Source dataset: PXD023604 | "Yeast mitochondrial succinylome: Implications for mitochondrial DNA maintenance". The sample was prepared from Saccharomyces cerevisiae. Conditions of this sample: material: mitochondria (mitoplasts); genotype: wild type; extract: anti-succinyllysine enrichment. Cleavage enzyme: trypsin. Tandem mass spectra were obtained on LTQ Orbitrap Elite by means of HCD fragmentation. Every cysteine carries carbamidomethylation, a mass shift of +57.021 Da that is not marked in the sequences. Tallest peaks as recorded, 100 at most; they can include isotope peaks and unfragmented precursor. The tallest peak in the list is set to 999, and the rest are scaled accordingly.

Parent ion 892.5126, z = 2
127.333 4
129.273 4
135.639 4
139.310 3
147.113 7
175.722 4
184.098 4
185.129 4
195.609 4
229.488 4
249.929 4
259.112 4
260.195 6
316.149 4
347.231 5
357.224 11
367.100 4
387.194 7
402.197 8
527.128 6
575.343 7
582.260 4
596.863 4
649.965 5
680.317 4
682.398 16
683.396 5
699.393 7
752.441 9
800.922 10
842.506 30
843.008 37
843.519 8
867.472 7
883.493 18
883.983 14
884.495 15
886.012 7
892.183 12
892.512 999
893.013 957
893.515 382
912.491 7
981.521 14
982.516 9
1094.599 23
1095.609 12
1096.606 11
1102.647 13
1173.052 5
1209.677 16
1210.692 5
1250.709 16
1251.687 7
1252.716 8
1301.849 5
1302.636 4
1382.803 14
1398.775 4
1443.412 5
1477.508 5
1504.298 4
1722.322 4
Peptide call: SIRPLDTEAIIK[Succinyl]TVK
Confidence: fairly high, 90%
Formula: C79H138N20O26; Calculated mass: 1783.0091 Da; Matched intensity: 86%; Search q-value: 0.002; Protein: Pyruvate dehydrogenase E1 component subunit beta, mitochondrial (PDB1, P32473); Protein positions: 276-290; Species: Saccharomyces cerevisiae; Measured neutral mass: 1783.011 Da
Labelled peaks: y1 = 147.113 | y3 = 347.231 | b3 = 357.224 | y4 = 575.343 | b6 = 682.398 | b6 M+1 = 683.396 | p-H2O^2 = 883.493 | p-NH3^2 = 883.983 | p^2 = 892.512 | p^2 M+1 = 893.013 | p^2 M+2 = 893.515 | b8 = 912.491 | y9 = 1102.647 | b11 = 1209.677